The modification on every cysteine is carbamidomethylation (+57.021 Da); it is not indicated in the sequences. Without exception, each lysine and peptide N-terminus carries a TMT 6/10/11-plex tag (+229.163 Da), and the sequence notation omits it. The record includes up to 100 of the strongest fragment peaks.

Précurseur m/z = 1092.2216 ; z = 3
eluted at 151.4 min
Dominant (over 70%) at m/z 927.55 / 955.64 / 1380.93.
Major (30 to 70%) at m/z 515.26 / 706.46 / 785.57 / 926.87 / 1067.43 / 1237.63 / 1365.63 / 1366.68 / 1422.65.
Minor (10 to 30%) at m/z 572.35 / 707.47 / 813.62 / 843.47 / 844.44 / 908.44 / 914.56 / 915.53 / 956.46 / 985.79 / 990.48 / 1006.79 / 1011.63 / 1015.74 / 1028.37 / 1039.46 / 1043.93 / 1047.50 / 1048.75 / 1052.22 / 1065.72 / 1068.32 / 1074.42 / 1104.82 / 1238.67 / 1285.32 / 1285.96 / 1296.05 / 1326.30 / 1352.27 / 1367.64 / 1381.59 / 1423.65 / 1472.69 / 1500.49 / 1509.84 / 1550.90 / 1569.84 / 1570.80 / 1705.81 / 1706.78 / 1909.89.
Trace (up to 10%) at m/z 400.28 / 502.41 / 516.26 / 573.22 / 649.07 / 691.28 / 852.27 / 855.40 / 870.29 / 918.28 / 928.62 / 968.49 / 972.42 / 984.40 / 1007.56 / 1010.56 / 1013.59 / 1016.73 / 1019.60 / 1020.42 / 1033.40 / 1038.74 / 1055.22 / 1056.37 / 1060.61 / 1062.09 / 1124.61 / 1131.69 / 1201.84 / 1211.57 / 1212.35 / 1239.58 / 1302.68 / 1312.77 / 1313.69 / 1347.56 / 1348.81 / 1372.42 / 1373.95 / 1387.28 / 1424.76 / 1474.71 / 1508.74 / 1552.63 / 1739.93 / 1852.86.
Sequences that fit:
* GLDGP[Oxidation]P[Oxidation]GPDGLQGP[Oxidation]P[Oxidation]GPP[Oxidation]GTTSVAHGFLITR	medium, 65%
* GLDGPP[Oxidation]GP[Oxidation]DGLQGP[Oxidation]P[Oxidation]GPP[Oxidation]GTTSVAHGFLITR	very low, 5%
The peaks do not settle the modification site.
Labelled peaks (best match): b2 400.28; y4 502.41; b3 515.26; b3 13C 516.26; b4 572.35; y6 706.46; y6 13C 707.47; y15++ 785.57; y7 843.47; y7 13C 844.44; b7 855.40; y17++ 870.29; y8 914.56; y8 13C 915.53; y18++ 926.87; y19++ 955.64; y20-H2O++ 1010.56; y9 1013.59; y20++ 1019.60; a9 1039.46; b9 1067.43; b9 13C 1068.32; y22++ 1104.82; b10 1124.61; b22++ 1131.69; b11 1237.63; b11 13C 1238.67; b25++ 1285.32; y26++ 1296.05; y12 1302.68; b12-H2O 1347.56; y27++ 1352.27; b12 1365.63; b12 13C 1366.68; y28++ 1380.93; b27++ 1387.28; b13 1422.65; b13 13C 1423.65; y14 1472.69; b29++ 1500.49; b30++ 1550.90; y15 1569.84; y15 13C 1570.80; b16 1705.81; b16 13C 1706.78; y17 1739.93; y18 1852.86; y19 1909.89

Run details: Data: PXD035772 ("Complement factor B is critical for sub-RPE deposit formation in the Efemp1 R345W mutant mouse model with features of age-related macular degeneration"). Material from Mus musculus was analysed. Protein cleavage by trypsin. Instrument: Orbitrap Fusion Lumos, CID. Expect fragment mass errors of up to 0.5 m/z.